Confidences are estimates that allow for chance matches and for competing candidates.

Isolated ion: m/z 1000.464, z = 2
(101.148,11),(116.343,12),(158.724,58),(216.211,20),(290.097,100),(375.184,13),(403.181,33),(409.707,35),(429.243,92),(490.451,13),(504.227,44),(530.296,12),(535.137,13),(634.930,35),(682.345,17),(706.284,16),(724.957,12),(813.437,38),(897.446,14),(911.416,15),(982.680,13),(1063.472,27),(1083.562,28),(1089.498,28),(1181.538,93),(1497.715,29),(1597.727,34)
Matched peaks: 429.243 y4; 911.416 y8; 1181.538 y11 +GNV; 1597.727 y15; 290.097 b3 +SSD; 403.181 b4 +I; 504.227 b5 +T; 706.284 b7 +SD; 1089.498 b11; 813.437 y8-98; 1083.562 y11-98; 375.184 a4
Putative peptide: SSDITSDLGNVLTS[+79.9663]TPNAK - possible or SSDITSDLGNVLT[+79.9663]STPNAK - unlikely or SSDITSDLGNVLTST[+79.9663]PNAK - unlikely
These differ only in where the modification sits.
Observed mass: 1998.913 Da

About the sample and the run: Sample species: Homo sapiens. Experimental condition: strain: HCT116; material: cells; treatment: DSP crosslinking; extract: immunoprecipitation, on-bead tryptic digest. The digest was prepared with trypsin. The instrument was Q Exactive Plus. Fragment peaks have been charge-reduced to 1+ wherever their charge could be determined.